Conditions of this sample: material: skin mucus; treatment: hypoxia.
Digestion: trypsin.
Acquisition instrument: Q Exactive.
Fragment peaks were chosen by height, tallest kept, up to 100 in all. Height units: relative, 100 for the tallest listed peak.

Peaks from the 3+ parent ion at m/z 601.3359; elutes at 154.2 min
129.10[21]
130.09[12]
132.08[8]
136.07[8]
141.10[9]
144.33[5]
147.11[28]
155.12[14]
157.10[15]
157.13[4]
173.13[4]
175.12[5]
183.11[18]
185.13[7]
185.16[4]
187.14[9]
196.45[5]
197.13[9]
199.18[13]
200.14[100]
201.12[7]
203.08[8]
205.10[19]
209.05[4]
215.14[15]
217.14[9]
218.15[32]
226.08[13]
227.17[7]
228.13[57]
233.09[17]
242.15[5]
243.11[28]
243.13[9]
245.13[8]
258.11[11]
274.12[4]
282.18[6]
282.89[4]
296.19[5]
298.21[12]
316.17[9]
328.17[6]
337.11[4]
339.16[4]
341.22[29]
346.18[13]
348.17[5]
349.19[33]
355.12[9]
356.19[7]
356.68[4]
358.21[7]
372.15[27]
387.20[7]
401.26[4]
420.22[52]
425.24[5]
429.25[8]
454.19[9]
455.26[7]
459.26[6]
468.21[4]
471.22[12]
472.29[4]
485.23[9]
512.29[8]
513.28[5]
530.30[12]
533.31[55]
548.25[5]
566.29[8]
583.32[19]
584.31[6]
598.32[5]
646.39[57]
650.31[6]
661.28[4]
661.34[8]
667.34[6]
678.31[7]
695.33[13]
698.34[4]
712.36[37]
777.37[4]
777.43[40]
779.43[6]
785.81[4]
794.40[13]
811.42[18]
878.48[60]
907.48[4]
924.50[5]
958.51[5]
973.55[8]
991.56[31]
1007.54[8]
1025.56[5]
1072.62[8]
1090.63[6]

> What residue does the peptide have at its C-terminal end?
That is lysine (K).

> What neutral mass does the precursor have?
The value is 1800.986 Da, the product of (m/z − 1.00728) and 3.

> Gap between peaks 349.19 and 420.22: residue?
Observed difference: 71.03. Matching residue: alanine (A). Residue mass: 71.04.

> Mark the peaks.
147.11: y1 +K | 218.15: y2 +A | 349.19: y3 +M | 420.22: y4 +A | 533.31: y5 +L | 646.39: y6 +L | 777.43: y7 +M | 878.48: y8 +T | 991.56: y9 +L | 1090.63: y10 +V | 228.13: b2 +NL | 341.22: b3 +I | 455.26: b4 +N | 583.32: b5 +Q | 712.36: b6 +E | 811.42: b7 +V | 924.50: b8 +L | 1025.56: b9 +T | 129.10: y1-H2O | 130.09: y1-NH3 | 201.12: y2-NH3 | 973.55: y9-H2O | 1072.62: y10-H2O | 566.29: b5-NH3 | 695.33: b6-NH3 | 794.40: b7-NH3 | 907.48: b8-NH3 | 1007.54: b9-H2O | 200.14: a2 | 157.13: internal-LA-CO | 185.13: internal-LA | 187.14: internal-LT-CO | 197.13: internal-LT-H2O | 199.18: internal-LI-CO | 203.08: internal-AM | 205.10: internal-TM-CO | 215.14: internal-LT | 217.14: internal-ML-CO | 227.17: internal-LI | 233.09: internal-TM | 243.11: internal-NQ | 245.13: internal-ML | 258.11: internal-QE | 274.12: internal-AMA | 298.21: internal-LLA | 316.17: internal-LAM | 328.17: internal-LTM-H2O | 346.18: internal-LTM | 356.19: internal-INQ | 358.21: internal-MLL | 372.15: internal-NQE | 387.20: internal-LAMA | 429.25: internal-MLLA | 459.26: internal-LTML | 471.22: internal-NQEV | 485.23: internal-INQE

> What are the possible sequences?
* NLINQEVLTMLLAMAK [99%]

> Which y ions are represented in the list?
y1, y2, y3, y4, y5, y6, y7, y8, y9 and y10.

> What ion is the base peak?
m/z 200.14, ion a2, the first 2 residues (NL), charge 1+, minus CO.